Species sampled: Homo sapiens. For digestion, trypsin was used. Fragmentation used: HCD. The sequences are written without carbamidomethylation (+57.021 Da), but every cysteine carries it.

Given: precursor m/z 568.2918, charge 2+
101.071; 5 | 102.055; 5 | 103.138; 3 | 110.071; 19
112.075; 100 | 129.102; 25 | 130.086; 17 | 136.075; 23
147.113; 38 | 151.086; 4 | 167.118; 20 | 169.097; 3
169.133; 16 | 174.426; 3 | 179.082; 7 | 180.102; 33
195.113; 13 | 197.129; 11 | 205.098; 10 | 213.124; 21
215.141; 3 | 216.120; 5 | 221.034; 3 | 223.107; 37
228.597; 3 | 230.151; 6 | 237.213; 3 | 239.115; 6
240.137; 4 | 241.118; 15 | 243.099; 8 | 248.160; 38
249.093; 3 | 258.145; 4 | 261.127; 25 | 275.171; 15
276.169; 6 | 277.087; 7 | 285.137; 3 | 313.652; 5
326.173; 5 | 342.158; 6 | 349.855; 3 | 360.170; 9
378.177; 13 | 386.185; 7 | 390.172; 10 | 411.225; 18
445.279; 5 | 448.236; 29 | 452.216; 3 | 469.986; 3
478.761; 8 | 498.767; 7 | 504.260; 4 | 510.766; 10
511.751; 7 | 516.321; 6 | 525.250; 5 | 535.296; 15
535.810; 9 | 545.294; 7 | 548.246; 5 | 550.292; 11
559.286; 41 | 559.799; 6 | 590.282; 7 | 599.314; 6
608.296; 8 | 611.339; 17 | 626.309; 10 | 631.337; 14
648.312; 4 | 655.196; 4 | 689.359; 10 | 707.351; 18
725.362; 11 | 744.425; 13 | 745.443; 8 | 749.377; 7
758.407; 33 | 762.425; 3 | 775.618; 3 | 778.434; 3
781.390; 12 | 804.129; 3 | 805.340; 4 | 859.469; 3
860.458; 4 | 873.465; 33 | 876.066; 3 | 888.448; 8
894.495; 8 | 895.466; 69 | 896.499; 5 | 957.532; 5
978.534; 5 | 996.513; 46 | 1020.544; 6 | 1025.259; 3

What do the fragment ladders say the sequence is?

The neutral mass calculated from the precursor m/z 568.2918 and charge 2+ is 1134.569 Da.

y ions: C-terminus first, starting mass water plus a proton (19.018):
y1 147.113: +128.095 = K
y2 248.160: +101.047 = T
y3 411.225: +163.065 = Y
y5 611.339: +200.114 = maybe L/I + S, or T + V; order not shown
y6 758.407: +147.068 = F
y7 895.466: +137.059 = H
y8 996.513: +101.047 = T
Subtract the last y ion from the whole peptide (MH+): 139.06 = P with the terminal +42.01

b series, read from the N-terminus, beginning at a proton (1.007):
b ion 241.118: +240.111 = an open gap
b ion 378.177: +137.059 = H
b ion 525.250: +147.073 = F
b ion 725.362: +200.112 = maybe L/I + S, or T + V; order not shown
Subtracting water and the last b ion from MH+: 392.20 = an open gap

From these steps alone: [+42.0106]-PTHF[200.112]YTK.

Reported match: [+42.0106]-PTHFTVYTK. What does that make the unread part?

TV accounts for the 200.112 gap (calc. 200.116).
Its calculated mass is 1134.571 Da, and the precursor gives 1134.569.

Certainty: almost certain
Annotation: 147.11 [y1], 248.16 [y2], 411.23 [y3], 611.34 [y5], 758.41 [y6], 895.47 [y7], 448.24 [y7++], 996.51 [y8], 241.12 [b2], 378.18 [b3], 525.25 [b4], 313.65 [b5++], 725.36 [b6], 129.10 [y1-H2O], 130.09 [y1-NH3], 230.15 [y2-H2O], 223.11 [b2-H2O], 360.17 [b3-H2O], 707.35 [b6-H2O], 112.08 [a1], 213.12 [a2], 559.29 [prec-H2O++], 239.12 [internal TH], 285.14 [internal HF], 386.19 [internal THF], 110.07 [imm. H], 136.08 [imm. Y]